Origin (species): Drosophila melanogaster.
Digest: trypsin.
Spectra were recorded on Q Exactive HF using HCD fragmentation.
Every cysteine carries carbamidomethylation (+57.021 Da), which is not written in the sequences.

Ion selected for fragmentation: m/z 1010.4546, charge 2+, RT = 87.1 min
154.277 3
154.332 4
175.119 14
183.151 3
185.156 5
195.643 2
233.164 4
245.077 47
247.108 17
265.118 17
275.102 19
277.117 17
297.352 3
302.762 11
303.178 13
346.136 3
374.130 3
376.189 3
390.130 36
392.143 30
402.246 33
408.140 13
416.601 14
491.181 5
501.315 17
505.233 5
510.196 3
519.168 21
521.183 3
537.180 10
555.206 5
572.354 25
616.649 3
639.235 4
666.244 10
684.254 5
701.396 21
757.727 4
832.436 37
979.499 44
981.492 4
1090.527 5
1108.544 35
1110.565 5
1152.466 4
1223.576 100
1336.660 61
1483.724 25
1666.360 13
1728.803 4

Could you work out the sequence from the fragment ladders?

Precursor m/z 1010.4546 at 2+ works out to 2018.895 Da neutral mass.

y ladder (C-terminus first), start = water + proton (19.018):
y1 175.119: +156.101 = R
y2 303.178: +128.059 = Q
y3 402.246: +99.068 = V
y4 501.315: +99.069 = V
y5 572.354: +71.039 = A
y6 701.396: +129.042 = E
y7 832.436: +131.040 = M
y8 979.499: +147.063 = F
y9 1108.544: +129.045 = E
y10 1223.576: +115.032 = D
y11 1336.660: +113.084 = L/I
y12 1483.724: +147.064 = F
Last y -> MH+ (whole peptide): 536.18 = a gap (residues unknown)

Here is the b series, read from the N-terminus and starting from a proton (1.007):
b? 408.140: +407.133 = a gap (residues unknown)
b? 537.180: +129.040 = E
b? 684.254: +147.074 = F

So far the sequence reads {407.133}EFLDEFMEAVVQR, with masses in place of the unread parts. L is written for L/I.

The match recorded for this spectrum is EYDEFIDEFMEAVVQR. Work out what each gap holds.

407.133 Da is EYD, whose residues add up to 407.133.
Calculated mass 2018.893 Da; observed 2018.895 Da.

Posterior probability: 99%
Interpreted peaks: y1 (175.119), DE internal (245.077), a2 (265.118), b2-H2O (275.102), EF internal (277.117), y2 (303.178), FID internal (376.189), b3-H2O (390.130), DEF internal (392.143), y3 (402.246), b3 (408.140), y4 (501.315), DEFI internal (505.233), b4-H2O (519.168), b4 (537.180), YDEF internal (555.206), y5 (572.354), b5-H2O (666.244), b5 (684.254), y6 (701.396), y7 (832.436), y8 (979.499), y9-H2O (1090.527), y9 (1108.544), y10 (1223.576), y11 (1336.660), y12 (1483.724)